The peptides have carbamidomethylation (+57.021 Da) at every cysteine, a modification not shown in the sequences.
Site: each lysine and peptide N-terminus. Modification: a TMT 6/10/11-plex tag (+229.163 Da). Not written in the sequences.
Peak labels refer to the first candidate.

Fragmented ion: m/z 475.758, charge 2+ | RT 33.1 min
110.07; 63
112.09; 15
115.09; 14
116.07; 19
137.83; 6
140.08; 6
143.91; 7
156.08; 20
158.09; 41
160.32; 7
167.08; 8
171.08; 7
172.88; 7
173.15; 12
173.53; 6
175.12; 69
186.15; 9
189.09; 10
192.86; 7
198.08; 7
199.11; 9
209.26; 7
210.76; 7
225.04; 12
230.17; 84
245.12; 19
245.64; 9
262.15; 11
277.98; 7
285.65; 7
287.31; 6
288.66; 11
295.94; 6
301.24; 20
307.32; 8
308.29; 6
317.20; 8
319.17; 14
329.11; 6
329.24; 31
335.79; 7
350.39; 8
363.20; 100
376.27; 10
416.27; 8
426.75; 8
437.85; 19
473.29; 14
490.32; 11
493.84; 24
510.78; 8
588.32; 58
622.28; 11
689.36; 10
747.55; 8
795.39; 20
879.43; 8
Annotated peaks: Imm-R-NH3 = 112.09, y1-NH3 = 158.09, internal TS-H2O = 171.08, y1 = 175.12, internal TS = 189.09, intact tag = 230.17, y2-NH3 = 245.12, y2 = 262.15, a1 = 301.24, b1 = 329.24, y3 = 363.20, b2 = 416.27, b3 = 473.29, b4 = 588.32, y6 = 622.28, b5 = 689.36
ID: VSGN[Deamidated]TSR [99%]
Modifications: deamidation on N4
Chemical formula: C35[13C]4H68N11[15N]O15
Calculated mass: 949.5032 Da
Intensity explained: 53%
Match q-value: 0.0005
Source protein: Heterogeneous nuclear ribonucleoproteins C1/C2 (HNRNPC, P07910)
Protein positions: 161-167
Order not shown by the fragments: none

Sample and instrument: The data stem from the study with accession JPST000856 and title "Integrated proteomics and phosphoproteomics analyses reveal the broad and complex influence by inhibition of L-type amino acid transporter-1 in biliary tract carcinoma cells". The material is from Homo sapiens. Sample details: strain: KKU-055; material: biliary tract cancer cells; extract: whole proteome. Digestion of the proteins employed trypsin. For these measurements the instrument was Q Exactive.